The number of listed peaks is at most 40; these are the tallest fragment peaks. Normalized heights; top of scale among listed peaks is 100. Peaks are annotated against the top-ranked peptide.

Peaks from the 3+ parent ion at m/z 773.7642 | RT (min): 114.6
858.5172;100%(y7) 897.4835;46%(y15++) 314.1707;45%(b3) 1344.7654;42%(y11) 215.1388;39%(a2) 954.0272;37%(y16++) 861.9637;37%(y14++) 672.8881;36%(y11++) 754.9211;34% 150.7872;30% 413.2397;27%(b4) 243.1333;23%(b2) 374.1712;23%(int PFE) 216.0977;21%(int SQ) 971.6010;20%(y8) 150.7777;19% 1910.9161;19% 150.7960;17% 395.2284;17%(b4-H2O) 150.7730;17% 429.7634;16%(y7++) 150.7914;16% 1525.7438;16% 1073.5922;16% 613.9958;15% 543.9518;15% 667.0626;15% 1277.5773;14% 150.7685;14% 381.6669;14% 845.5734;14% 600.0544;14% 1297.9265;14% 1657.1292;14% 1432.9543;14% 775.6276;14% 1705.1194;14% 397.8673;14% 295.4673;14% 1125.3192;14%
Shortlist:
- ELAVIASQYPFEIPTFKPLR, 0.90
Formula: C111H171N25O29; Monoisotopic mass: 2318.2675 Da; Mass error: +1.4 ppm; Cleavages seen: 8 of 19; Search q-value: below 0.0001; Observed mass: 2318.271 Da

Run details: The material is from Chlamydomonas reinhardtii. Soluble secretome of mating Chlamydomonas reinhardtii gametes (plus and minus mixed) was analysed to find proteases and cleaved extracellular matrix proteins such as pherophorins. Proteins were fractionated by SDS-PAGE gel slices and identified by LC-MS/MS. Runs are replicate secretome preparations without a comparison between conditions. The sample: material: soluble secretome of mating gametes; extract: SDS-PAGE gel slice, tryptic digest. Digestion: trypsin. The data come from Orbitrap Fusion.